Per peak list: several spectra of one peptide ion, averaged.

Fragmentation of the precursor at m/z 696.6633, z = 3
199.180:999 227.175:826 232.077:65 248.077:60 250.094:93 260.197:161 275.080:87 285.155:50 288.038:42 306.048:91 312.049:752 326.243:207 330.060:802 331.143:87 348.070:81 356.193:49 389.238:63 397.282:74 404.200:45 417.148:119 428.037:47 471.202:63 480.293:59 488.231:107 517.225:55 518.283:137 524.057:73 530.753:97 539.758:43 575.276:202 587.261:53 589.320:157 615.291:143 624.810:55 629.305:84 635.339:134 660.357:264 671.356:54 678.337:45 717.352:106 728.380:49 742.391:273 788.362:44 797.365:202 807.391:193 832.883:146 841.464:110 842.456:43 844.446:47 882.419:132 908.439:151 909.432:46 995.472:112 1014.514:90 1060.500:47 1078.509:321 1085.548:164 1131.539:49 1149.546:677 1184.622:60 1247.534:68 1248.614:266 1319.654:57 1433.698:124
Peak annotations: 260.197 (y2 +IK), 389.238 (y3 +E), 518.283 (y4 +E), 589.320 (y5 +A), 660.357 (y6 +A), 807.391 (y7 +M[+15.9949]), 404.200 (y7++), 908.439 (y8 +T), 995.472 (y9 +S), 1247.534 (y11 +AT[+79.9663]), 227.175 (b2 +II), 326.243 (b3 +V), 397.282 (b4 +A), 671.356 (b7 +C[+57.0215]GG), 742.391 (b8 +A), 841.464 (b9 +V), 844.446 (y8-CH4SO), 1078.509 (y10-H3PO4), 539.758 (y10-H3PO4++), 1149.546 (y11-H3PO4), 575.276 (y11-H3PO4++), 1248.614 (y12-H3PO4), 624.810 (y12-H3PO4++), 1319.654 (y13-H3PO4), 1433.698 (y15-H3PO4), 717.352 (y15-H3PO4++), 797.365 (y16-H3PO4++), 832.883 (y17-H3PO4++), 882.419 (y18-H3PO4++), 199.180 (a2), 232.077 (int AC[+57.0215]), 275.080 (int C[+57.0215]GG), 285.155 (int GGAV), 331.143 (int VAC[+57.0215]), 842.456 (b9 iso1), 909.432 (y8 iso1)
First choice: IIVAC[+57.0215]GGAVAT[+79.9663]STM[+15.9949]AAEEIK
Reliability: 85%
Other contenders: IIVAC[+57.0215]GGAVATS[+79.9663]TM[+15.9949]AAEEIK, 10%
Same sequence; the site is what is uncertain.
PTMs: carbamidomethylation on C5, phosphorylation on T11 and oxidation on M14 | Elemental formula: C84H147N22O33PS2 | Monoisotopic mass: 2086.9680 Da | Backbone bonds with an ion: 14 of 19 | Source protein: PTS system galactitol-specific EIIB component (gatB, P37188) | Organism: Escherichia coli

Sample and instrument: The biological source of the sample is Escherichia coli. The spectra were recorded with HCD fragmentation.